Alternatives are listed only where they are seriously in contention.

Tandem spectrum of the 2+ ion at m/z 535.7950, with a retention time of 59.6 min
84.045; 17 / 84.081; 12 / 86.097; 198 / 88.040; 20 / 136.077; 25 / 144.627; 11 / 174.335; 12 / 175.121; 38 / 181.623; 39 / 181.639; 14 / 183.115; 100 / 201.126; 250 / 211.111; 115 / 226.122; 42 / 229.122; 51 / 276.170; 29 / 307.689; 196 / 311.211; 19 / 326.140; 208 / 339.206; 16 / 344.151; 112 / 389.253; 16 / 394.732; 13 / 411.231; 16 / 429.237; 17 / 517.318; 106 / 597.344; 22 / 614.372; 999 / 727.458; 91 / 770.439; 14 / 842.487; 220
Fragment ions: [(175.121, "y1 +R"), (276.170, "y2 +T"), (389.253, "y3 +I"), (517.318, "y5 +GA"), (614.372, "y6 +P"), (307.689, "y6²⁺"), (727.458, "y7 +L"), (842.487, "y8 +D"), (229.122, "b2 +EV"), (344.151, "b3 +D"), (597.344, "y6-NH3"), (211.111, "b2-H2O"), (326.140, "b3-H2O"), (201.126, "a2"), (226.122, "internal-PGA"), (339.206, "internal-LPGA"), (84.045, "imm E-H2O"), (86.097, "imm L/I"), (88.040, "imm D")]
Matches:
1) EVDLPGAITR (high, 99%)
Chemical formula: C46H79N13O16; Calculated monoisotopic mass: 1069.5768 Da; Precursor mass error: -1.2 ppm; Bonds covered: 7 of 9; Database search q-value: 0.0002; Source protein: RNI-like superfamily protein (MFC19.17, Q9FHI6); Organism: Arabidopsis thaliana; Neutral mass: 1069.575 Da

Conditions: Organism: Arabidopsis thaliana. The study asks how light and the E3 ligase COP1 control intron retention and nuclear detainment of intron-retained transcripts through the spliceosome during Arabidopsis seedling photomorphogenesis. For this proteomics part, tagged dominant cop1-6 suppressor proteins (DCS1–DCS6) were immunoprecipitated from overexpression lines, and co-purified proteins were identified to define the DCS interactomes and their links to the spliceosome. Experimental condition: genotype: DCS3 overexpression (HA tag); treatment: immunoprecipitation bait DCS3 (HA tag). Protease for the digest: trypsin. Spectra from Orbitrap Fusion, fragmentation method HCD.